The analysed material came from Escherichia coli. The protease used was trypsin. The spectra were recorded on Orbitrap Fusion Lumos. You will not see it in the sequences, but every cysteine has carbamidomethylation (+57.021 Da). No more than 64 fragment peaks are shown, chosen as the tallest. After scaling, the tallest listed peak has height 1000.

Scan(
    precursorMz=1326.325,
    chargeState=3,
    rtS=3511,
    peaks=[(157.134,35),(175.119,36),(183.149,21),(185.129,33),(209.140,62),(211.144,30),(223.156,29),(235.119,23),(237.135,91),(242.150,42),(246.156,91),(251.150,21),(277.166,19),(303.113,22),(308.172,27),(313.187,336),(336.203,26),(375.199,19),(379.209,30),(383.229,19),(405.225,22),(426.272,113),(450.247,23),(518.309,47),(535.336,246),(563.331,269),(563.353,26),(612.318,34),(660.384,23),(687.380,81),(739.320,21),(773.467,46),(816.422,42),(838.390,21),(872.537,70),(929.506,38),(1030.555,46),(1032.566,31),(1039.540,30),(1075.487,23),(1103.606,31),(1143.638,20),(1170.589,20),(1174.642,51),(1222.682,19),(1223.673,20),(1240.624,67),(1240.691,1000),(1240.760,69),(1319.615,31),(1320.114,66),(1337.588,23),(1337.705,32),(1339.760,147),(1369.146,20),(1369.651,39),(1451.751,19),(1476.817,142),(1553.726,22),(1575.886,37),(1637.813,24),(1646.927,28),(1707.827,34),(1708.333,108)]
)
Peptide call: AIQLHPLVCAAYNADFDGDQMAVHVPLTLEAQLEAR [99%]
PTMs: only the fixed ones; Molecular formula: C175H274N48O54S2; Theoretical neutral mass: 3975.9611 Da; Intensity explained: 91%; Bond coverage: 27 of 35; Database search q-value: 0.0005; Protein match: DNA-directed RNA polymerase subunit beta' (rpoC, P0A8T8); Protein positions: 446-481; Taxon: Escherichia coli; Neutral mass: 3975.953 Da; Order not fixed by the main ion series: A1-I2, A14-D15, F16-D17, G18-M21, A31-L33
Assigned peaks:
mz,ion
1240.691,y11
313.187,b3
563.331,b5
535.336,a5
1339.760,y12
1476.817,y13
426.272,b4
1708.333,y31²⁺ 13C
237.135,internal-VH
246.156,y2
687.380,y6
872.537,b8
1320.114,b24²⁺ 13C
209.140,internal-VH-CO
1174.642,b11
1030.555,y9
773.467,b7
242.150,internal-IQ
816.422,y7
1369.651,b25²⁺ 13C
929.506,y8
1575.886,y14
175.119,y1
157.134,a2
1707.827,y31²⁺
612.318,internal-PLVCAA
185.129,b2
1337.705,b12
1103.606,b10
1319.615,b24²⁺
1032.566,b9
1039.540,y19²⁺
211.144,internal-PL
379.209,internal-QLH
223.156,internal-LH-CO
1646.927,y15
308.172,internal-AVH
336.203,internal-VHV
1637.813,b15
235.119,internal-HP
660.384,b6
303.113,internal-CAA
183.149,internal-PL-CO
251.150,internal-LH
1143.638,y10
1170.589,y21²⁺
1369.146,b25²⁺
1223.673,y11-NH3
1222.682,y11-H2O
1451.751,b13
375.199,y3